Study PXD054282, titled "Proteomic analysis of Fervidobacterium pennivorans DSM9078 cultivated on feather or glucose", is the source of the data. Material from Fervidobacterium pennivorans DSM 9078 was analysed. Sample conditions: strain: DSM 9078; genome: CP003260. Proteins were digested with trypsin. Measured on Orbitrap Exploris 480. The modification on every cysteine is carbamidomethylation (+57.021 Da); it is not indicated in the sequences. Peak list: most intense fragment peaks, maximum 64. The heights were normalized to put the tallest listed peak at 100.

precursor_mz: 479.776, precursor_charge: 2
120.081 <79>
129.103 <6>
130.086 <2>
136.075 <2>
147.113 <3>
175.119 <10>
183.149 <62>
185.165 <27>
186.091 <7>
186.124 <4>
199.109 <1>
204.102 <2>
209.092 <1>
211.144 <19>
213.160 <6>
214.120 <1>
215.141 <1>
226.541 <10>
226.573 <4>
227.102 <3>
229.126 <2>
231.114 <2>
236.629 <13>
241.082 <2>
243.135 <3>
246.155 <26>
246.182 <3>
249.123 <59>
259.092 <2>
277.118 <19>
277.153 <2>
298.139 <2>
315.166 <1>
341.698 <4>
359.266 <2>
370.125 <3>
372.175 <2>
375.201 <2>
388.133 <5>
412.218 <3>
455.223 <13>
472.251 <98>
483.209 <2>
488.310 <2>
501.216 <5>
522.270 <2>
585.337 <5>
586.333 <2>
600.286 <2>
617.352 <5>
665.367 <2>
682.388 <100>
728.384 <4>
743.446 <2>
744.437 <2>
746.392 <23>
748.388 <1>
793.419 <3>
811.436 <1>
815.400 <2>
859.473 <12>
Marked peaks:
147.11,y1
246.18,y2
359.27,y3
488.31,y4
617.35,y5
746.39,y6
859.47,y7
213.16,b2
600.29,b5
129.10,y1-H2O
130.09,y1-NH3
728.38,y6-H2O
185.17,a2
Top hit: VLEEELVK
Reliability: highly likely, 90%
Modifications: none; Formula: C43H75N9O15; Calculated mass: 957.5383 Da; Intensity explained: 14%; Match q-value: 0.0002; Protein: DNA gyrase subunit A (gyrA, H9UC65); Taxon: Fervidobacterium pennivorans; Measured neutral mass: 957.537 Da; Order not fixed by the main ion series: none